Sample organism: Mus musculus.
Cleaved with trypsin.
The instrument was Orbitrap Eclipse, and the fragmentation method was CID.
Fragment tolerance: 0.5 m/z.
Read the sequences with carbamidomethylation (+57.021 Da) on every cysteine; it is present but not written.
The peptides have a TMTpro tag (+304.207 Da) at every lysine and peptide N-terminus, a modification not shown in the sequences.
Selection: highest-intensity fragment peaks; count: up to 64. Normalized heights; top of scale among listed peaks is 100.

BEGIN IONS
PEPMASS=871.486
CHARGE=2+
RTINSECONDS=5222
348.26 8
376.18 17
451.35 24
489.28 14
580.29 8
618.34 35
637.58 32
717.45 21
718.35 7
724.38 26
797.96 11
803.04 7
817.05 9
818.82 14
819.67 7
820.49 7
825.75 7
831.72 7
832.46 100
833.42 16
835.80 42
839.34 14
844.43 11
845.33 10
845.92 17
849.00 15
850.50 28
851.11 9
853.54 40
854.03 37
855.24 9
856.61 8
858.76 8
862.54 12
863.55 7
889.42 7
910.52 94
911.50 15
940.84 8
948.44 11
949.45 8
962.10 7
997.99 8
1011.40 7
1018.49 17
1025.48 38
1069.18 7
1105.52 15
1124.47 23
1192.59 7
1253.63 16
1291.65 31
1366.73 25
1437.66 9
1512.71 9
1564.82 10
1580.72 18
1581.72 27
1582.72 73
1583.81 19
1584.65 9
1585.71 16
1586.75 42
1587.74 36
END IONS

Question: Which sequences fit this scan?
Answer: ALEVDWSGEK
Confidence: 0.99

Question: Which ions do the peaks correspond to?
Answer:
| m/z | ion |
|---|---|
| 348.26 | a1 |
| 376.18 | b1 |
| 451.35 | y1 |
| 489.28 | b2 |
| 580.29 | y2 |
| 618.34 | b3 |
| 717.45 | b4 |
| 718.35 | b4 iso1 |
| 724.38 | y4 |
| 832.46 | b5 |
| 833.42 | b5 iso1 |
| 862.54 | precursor-18^2 |
| 910.52 | y5 |
| 911.50 | y5 iso1 |
| 1018.49 | b6 |
| 1025.48 | y6 |
| 1105.52 | b7 |
| 1124.47 | y7 |
| 1253.63 | y8 |
| 1291.65 | b9 |
| 1366.73 | y9 |